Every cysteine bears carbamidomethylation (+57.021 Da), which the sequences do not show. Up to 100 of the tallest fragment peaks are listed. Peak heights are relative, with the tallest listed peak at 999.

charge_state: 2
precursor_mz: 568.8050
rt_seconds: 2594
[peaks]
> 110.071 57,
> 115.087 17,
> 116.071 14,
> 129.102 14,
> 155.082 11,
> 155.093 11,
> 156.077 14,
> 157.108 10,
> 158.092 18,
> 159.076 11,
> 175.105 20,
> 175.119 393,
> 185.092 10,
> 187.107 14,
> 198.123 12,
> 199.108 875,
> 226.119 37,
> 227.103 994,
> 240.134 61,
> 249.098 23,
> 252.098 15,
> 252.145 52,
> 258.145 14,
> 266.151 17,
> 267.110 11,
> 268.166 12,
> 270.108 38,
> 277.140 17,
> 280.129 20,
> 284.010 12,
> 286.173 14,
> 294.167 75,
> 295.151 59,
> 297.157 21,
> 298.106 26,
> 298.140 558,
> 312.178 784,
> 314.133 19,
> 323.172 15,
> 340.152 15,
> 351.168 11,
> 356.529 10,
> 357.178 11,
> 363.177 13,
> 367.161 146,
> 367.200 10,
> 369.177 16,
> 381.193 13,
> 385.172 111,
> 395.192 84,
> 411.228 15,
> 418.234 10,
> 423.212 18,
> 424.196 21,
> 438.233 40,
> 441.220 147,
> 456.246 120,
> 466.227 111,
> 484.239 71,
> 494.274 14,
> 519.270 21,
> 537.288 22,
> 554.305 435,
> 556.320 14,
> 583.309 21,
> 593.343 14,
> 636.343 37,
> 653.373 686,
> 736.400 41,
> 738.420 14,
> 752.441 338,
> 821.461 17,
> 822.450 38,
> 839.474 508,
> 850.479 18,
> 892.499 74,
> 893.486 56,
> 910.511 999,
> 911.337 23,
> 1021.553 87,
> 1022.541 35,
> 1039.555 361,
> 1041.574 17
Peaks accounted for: y1 +R = 175.119, y2 +H = 312.178, y3 +E = 441.220, y4 +L = 554.305, y5 +V = 653.373, y6 +V = 752.441, y7 +S = 839.474, y8 +A = 910.511, y9 +Q[Deamidated] = 1039.555, b2 +PQ[Deamidated] = 227.103, b3 +A = 298.140, b4 +S = 385.172, b5 +V = 484.239, b6 +V = 583.309, y1-H2O = 157.108, y1-NH3 = 158.092, y2-H2O = 294.167, y2-NH3 = 295.151, y3-H2O = 423.212, y3-NH3 = 424.196, y5-NH3 = 636.343, y7-H2O = 821.461, y7-NH3 = 822.450, y8-H2O = 892.499, y8-NH3 = 893.486, b3-H2O = 280.129, b4-H2O = 367.161, b5-H2O = 466.227, a2 = 199.108, a4 = 357.178, a5 = 456.246, int(AS) = 159.076, int(SV) = 187.107, int(ASV-H2O) = 240.134, int(EH-H2O) = 249.098, int(ASV) = 258.145, int(EH) = 267.110, immonium H = 110.071
Assignment: PQ[Deamidated]ASVVLEHR
P(correct): 0.99
Mods: deamidation on Q2
Formula: C49H81N15O16
Calculated monoisotopic mass: 1135.5986 Da
Precursor mass error: -2.7 ppm
Protein match: Break repair meiotic recombinase recruitment factor 1 (BRME1, Q0VDD7)
Neutral mass: 1135.595 Da
Residues the ladder does not order: none

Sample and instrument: Sample: Homo sapiens. The method of fragmentation was HCD.